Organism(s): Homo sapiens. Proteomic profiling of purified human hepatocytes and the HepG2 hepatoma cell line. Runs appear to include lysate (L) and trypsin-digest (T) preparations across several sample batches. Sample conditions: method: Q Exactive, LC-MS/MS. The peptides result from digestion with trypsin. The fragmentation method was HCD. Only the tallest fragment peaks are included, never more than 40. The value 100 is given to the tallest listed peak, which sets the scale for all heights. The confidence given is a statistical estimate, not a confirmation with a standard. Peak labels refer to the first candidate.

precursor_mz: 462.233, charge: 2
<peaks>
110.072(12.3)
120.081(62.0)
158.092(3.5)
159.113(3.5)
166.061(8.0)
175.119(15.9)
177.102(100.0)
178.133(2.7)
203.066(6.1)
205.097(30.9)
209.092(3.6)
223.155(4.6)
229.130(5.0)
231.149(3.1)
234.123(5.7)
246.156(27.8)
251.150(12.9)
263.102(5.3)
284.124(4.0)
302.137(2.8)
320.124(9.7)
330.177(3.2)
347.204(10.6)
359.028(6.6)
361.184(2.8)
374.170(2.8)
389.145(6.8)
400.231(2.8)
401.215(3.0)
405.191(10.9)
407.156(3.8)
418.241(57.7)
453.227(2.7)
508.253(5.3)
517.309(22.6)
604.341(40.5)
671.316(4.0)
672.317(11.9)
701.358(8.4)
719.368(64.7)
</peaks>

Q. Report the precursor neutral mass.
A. Applying (m/z − 1.00728) × 2 yields 922.451 Da.

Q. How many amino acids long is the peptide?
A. Peptide length = 9 residues.

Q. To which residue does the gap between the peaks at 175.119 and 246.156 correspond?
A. Delta = 71.037; match: alanine (A) (residue mass 71.037).

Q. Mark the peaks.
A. y1 +R at 175.119; y2 +A at 246.156; y3 +T at 347.204; y4 +A at 418.241; y5 +V at 517.309; y6 +S at 604.341; y7 +N(+0.98) at 719.368; b2 +GF at 205.097; b3 +N(+0.98) at 320.124; b4 +S at 407.156; y1-NH3 at 158.092; y2-NH3 at 229.130; y3-NH3 at 330.177; y4-H2O at 400.231; y4-NH3 at 401.215; y7-H2O at 701.358; b4-H2O at 389.145; a2 at 177.102; p-H2O^2 at 453.227; int. N(+0.98)S at 203.066; int. FN(+0.98) at 263.102; int. N(+0.98)SV-H2O at 284.124; int. N(+0.98)SV at 302.137; immonium F at 120.081

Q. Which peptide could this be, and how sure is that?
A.
#1 GFN(+0.98)SVATAR [99%]

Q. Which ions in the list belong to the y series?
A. y1, y2, y3, y4, y5, y6 and y7.

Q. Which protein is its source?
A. Epoxide hydrolase 1 (EPHX1, P07099), residues 198 to 206.

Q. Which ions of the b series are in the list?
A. b2, b3 and b4.

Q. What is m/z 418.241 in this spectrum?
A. Ion y4 is the peak at m/z 418.241: the last 4 residues (ATAR), charge 1+.